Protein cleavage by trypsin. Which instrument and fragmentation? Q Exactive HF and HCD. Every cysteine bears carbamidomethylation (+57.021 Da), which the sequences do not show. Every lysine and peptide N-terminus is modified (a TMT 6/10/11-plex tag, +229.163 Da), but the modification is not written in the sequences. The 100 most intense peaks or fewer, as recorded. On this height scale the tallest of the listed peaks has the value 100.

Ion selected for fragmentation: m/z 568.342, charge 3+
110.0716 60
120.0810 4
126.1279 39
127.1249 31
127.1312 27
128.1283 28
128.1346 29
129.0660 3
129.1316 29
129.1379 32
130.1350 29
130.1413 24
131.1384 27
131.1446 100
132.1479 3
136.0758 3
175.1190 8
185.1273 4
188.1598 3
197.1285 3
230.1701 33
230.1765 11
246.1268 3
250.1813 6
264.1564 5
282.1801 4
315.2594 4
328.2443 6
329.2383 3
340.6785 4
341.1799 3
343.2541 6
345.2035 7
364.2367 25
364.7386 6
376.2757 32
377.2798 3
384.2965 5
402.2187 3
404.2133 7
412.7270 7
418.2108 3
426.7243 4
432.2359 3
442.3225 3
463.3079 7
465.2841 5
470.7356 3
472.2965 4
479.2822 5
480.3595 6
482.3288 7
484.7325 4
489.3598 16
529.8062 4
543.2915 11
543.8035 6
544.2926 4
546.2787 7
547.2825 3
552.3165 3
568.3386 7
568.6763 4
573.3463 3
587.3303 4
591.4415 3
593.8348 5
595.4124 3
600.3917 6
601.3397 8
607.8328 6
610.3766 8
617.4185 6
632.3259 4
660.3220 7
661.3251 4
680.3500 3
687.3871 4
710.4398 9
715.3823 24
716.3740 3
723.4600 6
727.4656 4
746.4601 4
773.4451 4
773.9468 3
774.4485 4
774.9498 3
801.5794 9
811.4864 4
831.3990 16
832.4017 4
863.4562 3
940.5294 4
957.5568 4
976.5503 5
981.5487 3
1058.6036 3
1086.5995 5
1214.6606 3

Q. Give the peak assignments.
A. 126.13: reporter ion | 127.12: reporter ion | 127.13: reporter ion | 128.13: reporter ion | 128.13: reporter ion | 129.13: reporter ion | 129.14: reporter ion | 130.14: reporter ion | 130.14: reporter ion | 131.14: reporter ion | 131.14: reporter ion | 132.15: reporter ion M+1 | 230.17: tag ion | 250.18: b2^2+ | 315.26: a1 | 343.25: b1 | 364.24: b4^2+ | 364.74: b4^2+ M+1 | 376.28: y1 | 377.28: y1 M+1 | 479.28: b6^2+ | 482.33: b2-17 | 489.36: y2 | 543.80: b7^2+ | 568.34: parent^3+ | 568.68: parent^3+ M+1 | 593.83: y8-18^2+ | 595.41: b3-17 | 600.39: y3-17 | 607.83: b8^2+ | 617.42: y3 | 710.44: b4-17 | 727.47: b4 | 746.46: y4 | 811.49: b5-17 | 940.53: b6-17 | 957.56: b6 | 976.55: y6 | 1058.60: a7 | 1086.60: b7 | 1214.66: b8

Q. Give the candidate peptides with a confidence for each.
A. IRLDTEEQLK (confident)

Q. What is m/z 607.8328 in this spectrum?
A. m/z 607.8328 = b8^2+; the first 8 residues (IRLDTEEQ), charge 2+.

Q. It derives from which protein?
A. Polyribonucleotide nucleotidyltransferase 1, mitochondrial (PNPT1, Q8TCS8), residues 316 to 325.

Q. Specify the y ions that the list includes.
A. y1, y2, y3, y4 and y6.

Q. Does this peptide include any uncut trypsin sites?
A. 1 found, after R2.